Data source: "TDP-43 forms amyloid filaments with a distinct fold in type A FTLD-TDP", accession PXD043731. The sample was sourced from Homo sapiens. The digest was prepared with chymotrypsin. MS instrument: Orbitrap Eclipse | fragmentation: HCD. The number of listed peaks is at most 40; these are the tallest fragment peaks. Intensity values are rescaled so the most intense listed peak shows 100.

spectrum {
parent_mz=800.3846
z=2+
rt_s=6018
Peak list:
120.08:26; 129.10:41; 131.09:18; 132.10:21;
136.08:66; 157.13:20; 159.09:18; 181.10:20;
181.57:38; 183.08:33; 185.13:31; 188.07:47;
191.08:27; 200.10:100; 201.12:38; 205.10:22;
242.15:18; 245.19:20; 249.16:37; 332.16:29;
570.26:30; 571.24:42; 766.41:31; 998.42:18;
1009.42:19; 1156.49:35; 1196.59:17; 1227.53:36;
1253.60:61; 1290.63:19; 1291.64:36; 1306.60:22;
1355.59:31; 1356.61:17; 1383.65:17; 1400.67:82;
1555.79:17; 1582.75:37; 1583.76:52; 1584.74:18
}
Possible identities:
#1 AQFGSDLDAATQQLL with a sodium ion in place of a proton (+21.982 Da) (unlocalised), probability 0.90
Protein: ATP synthase F(1) complex subunit alpha, mitochondrial (ATP5F1A, P25705)
Location: 447-461
Annotation:
b2	200.10
y13	1400.67
y12	1253.60
b12	1227.53
b2-NH3	183.08
b13	1355.59
immonium F	120.08
y1	132.10
y2	245.19
b10	998.42
y11	1196.59
y13-NH3	1383.65